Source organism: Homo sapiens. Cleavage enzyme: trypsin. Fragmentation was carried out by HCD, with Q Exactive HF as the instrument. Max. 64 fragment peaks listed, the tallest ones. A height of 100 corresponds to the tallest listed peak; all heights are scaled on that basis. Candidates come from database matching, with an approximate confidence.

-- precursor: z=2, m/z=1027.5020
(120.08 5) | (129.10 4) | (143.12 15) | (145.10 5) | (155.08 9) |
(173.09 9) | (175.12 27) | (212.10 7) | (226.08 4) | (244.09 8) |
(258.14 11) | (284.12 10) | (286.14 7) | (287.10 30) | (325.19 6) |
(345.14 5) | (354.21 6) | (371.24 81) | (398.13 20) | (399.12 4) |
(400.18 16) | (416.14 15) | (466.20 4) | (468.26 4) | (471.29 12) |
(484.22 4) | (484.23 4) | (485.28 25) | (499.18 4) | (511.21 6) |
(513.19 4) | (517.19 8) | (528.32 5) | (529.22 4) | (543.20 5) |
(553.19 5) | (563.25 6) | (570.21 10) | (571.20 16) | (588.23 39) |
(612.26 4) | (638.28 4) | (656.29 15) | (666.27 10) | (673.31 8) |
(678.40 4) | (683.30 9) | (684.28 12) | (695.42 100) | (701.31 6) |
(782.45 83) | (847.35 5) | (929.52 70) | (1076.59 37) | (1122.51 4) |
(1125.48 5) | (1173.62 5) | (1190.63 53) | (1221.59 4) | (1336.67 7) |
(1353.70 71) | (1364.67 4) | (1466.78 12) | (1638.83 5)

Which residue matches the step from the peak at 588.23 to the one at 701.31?
The gap comes to 113.08. The residue that fits is leucine or isoleucine (L/I), residue mass 113.08.

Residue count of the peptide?
It contains 17 residues.

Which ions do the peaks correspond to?
y1: 175.12
y3: 371.24
y4: 485.28
y6: 695.42
y7: 782.45
y8: 929.52
y9: 1076.59
y10: 1190.63
y11: 1353.70
y12: 1466.78
y13: 1638.83
b2: 173.09
b5: 588.23
b6: 701.31
b9: 1125.48
y3-NH3: 354.21
y4-NH3: 468.26
y6-NH3: 678.40
y11-NH3: 1336.67
b2-H2O: 155.08
b3-H2O: 284.12
b5-H2O: 570.21
b5-NH3: 571.20
b6-H2O: 683.30
b6-NH3: 684.28
b7-NH3: 847.35
a2: 145.10
a6: 673.31
internal NP: 212.10
internal EN-H2O: 226.08
internal EN: 244.09
internal D(cam)I-CO: 258.14
internal D(cam)I: 286.14
internal ND(cam): 287.10
internal PLN: 325.19
internal TEN: 345.14
internal ND(cam)I: 400.18
internal TEND(cam): 517.19
internal ND(cam)IY: 563.25
F immonium: 120.08

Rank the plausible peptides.
ATEND(cam)IYNFFSPLNPVR (prob. 90%)

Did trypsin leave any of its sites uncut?
None were missed.

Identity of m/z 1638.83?
m/z: 1638.83 | Ion: y13 | Description: the last 13 residues (DIYNFFSPLNPVR), charge 1+

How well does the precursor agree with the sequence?
The error is -0.5 ppm relative to the theoretical m/z of 1027.5025.

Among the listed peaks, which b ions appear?
b2, b5, b6 and b9.